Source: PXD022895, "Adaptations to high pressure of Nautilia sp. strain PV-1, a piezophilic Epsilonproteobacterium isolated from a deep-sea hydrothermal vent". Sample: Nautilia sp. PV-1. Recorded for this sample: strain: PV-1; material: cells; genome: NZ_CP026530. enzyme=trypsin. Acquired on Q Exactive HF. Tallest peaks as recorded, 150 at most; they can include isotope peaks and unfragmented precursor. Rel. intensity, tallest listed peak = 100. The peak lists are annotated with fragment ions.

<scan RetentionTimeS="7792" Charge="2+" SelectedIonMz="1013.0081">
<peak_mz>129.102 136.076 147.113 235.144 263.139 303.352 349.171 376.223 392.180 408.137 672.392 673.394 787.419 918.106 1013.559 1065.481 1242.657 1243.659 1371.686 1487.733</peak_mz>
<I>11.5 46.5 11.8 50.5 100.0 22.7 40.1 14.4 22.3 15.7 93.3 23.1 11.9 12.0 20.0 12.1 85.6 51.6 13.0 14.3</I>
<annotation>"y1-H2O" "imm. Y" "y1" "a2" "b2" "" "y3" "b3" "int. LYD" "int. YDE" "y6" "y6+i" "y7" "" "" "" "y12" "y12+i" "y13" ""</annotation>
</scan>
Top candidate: YVLYDEPTSGLDPIISDK
Est. probability: 0.90
Calculated monoisotopic mass: 2023.9990 Da
Explained intensity: 88%
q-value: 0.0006
Observed mass: 2024.002 Da
Residues the ladder does not order: Y1-V2, Y4-D5, P7-L11, P13-I15, S16-D17